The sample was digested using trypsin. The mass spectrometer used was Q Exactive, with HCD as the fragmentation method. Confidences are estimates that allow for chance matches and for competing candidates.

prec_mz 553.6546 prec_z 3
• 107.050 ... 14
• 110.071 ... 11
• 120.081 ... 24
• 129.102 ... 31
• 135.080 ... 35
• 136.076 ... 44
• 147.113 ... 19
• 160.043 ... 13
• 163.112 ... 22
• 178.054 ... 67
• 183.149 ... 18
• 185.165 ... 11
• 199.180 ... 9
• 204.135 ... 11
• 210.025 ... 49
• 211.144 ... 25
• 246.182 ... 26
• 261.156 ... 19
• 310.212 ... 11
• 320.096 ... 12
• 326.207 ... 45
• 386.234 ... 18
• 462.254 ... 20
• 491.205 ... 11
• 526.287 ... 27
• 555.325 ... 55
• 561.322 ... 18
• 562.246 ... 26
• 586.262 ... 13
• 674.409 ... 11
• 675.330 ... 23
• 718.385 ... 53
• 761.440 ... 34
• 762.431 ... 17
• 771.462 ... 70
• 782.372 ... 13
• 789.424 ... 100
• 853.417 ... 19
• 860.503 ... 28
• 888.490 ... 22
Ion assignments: 147.113: y1, 246.182: y2, 462.254: y4, 561.322: y5, 674.409: y6, 771.462: y7, 386.234: y7 2+, 555.325: b5, 718.385: b6, 789.424: b7, 888.490: b8, 129.102: y1-H2O, 860.503: a8, 183.149: internal PL-CO, 211.144: internal PL, 310.212: internal VPL, 526.287: internal PLVTD, 136.076: Imm-Y
Top candidate: RLAVDYAVPLVTDVK 99%
Elemental formula: C76H127N19O22
Calculated mass: 1657.9403 Da
Mass error: +1.0 ppm
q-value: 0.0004
Precursor neutral mass: 1657.942 Da